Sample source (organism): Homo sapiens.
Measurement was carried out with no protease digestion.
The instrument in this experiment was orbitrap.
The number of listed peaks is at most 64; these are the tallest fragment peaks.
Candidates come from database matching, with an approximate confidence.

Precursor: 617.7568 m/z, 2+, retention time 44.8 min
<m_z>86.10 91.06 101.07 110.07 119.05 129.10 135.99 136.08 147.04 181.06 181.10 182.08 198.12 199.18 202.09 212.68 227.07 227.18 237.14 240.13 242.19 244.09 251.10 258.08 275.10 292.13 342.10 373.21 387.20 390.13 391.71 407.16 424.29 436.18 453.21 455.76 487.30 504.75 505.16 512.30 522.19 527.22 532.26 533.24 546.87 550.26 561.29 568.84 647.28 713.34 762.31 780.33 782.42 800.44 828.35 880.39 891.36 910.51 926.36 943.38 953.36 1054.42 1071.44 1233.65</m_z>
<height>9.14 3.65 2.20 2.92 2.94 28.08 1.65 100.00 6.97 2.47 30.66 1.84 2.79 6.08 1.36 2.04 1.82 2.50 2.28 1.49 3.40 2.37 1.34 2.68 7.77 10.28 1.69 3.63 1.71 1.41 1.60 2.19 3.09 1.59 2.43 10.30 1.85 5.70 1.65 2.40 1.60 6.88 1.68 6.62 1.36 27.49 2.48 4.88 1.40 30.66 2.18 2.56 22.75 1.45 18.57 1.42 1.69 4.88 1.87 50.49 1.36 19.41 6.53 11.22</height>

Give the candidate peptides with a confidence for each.
1. YQDDYPRDY, 0.99

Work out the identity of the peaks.
y1 182.08, y3 453.21, y4 550.26, y5 713.34, y6 828.35, y7 943.38, y8 1071.44, b2 292.13, b3 407.16, b4 522.19, b8^2+ 527.22, y3-NH3 436.18, y4-H2O 532.26, y4-NH3 533.24, y7-NH3 926.36, y8-NH3 1054.42, b2-NH3 275.10, b3-NH3 390.13, b4-NH3 505.16, internal-QD 244.09, imm. Q 101.07, imm. Y 136.08

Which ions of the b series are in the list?
b2, b3, b4 and b8.

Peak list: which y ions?
y1, y3, y4, y5, y6, y7 and y8.